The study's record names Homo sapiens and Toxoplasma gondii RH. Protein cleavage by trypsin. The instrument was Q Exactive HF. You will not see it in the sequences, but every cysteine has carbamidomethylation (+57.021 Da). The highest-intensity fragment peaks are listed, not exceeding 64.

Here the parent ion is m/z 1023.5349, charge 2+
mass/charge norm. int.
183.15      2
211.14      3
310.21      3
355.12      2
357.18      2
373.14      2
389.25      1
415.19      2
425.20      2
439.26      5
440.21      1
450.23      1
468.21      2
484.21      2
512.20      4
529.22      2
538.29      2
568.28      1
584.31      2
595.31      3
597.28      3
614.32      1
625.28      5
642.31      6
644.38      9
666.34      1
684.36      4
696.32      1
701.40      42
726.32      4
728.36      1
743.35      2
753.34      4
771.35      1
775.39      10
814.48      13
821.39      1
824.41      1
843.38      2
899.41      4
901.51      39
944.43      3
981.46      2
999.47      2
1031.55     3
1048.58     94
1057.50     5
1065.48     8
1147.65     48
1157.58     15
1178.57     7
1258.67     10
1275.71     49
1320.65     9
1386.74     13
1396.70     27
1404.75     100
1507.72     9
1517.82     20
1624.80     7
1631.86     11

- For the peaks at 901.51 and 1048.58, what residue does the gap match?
  The gap comes to 147.07. The residue that fits is phenylalanine (F), residue mass 147.07.

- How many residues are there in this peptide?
  19 residues in total.

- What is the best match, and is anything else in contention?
  1) GVEENIEQVFSLGPSATLR [99%]

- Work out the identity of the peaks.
  m/z 1404.75: y13
m/z 1048.58: y10
m/z 1275.71: y12
m/z 1147.65: y11
m/z 701.40: y7
m/z 901.51: y9
m/z 1517.82: y14
m/z 814.48: y8
m/z 1386.74: y13-H2O
m/z 1631.86: y15
m/z 1258.67: y12-NH3
m/z 644.38: y6
m/z 642.31: b6
m/z 625.28: b6-NH3
m/z 899.41: b8
m/z 753.34: b7-H2O
m/z 512.20: b5-NH3
m/z 684.36: y7-NH3
m/z 1031.55: y10-NH3
m/z 529.22: b5
m/z 355.12: internal EEN-H2O
m/z 373.14: internal EEN
m/z 743.35: a7
m/z 981.46: b9-NH3
m/z 357.18: internal ENI
m/z 415.19: b4
m/z 771.35: b7
m/z 614.32: a6
m/z 389.25: y3
Apparently also in the isolation window: QIAELGIYPAVDPLDSTSR (2+), giving y4 450.23, y7 775.39, y11 1157.58, y12 1320.65